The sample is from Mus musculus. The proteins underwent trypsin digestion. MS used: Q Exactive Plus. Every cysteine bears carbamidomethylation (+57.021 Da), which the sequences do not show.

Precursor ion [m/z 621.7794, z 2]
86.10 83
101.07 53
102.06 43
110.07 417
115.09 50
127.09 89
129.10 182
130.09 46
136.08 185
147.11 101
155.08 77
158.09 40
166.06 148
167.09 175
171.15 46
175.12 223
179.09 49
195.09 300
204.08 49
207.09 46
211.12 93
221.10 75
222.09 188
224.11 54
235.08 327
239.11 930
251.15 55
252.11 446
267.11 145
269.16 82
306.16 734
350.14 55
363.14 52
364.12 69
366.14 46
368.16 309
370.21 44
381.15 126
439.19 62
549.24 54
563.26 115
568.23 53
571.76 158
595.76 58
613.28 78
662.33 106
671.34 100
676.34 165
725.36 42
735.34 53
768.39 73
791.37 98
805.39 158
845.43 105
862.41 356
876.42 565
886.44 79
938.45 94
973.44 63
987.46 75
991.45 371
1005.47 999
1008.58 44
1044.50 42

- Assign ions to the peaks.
  175.12 is y1, 306.16 is y2, 549.24 is y4, 662.33 is y5, 791.37 is y6, 862.41 is y7, 991.45 is y8, 252.11 is b2, 381.15 is b3, 158.09 is y1-NH3, 973.44 is y8-H2O, 235.08 is b2-NH3, 363.14 is b3-H2O, 364.12 is b3-NH3, 224.11 is a2, 86.10 is imm(L/I), 101.07 is imm(Q), 102.06 is imm(E), 110.07 is imm(H)

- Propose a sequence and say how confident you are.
  NHEAQ[+0.9840]IQDMR (98%)

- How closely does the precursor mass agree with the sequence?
  The m/z should be 621.7802 in theory, so the error is -1.3 ppm.

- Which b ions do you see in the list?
  b2 and b3.

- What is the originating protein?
  Myosin-10 (Myh10, Q61879), residues 1189 to 1198.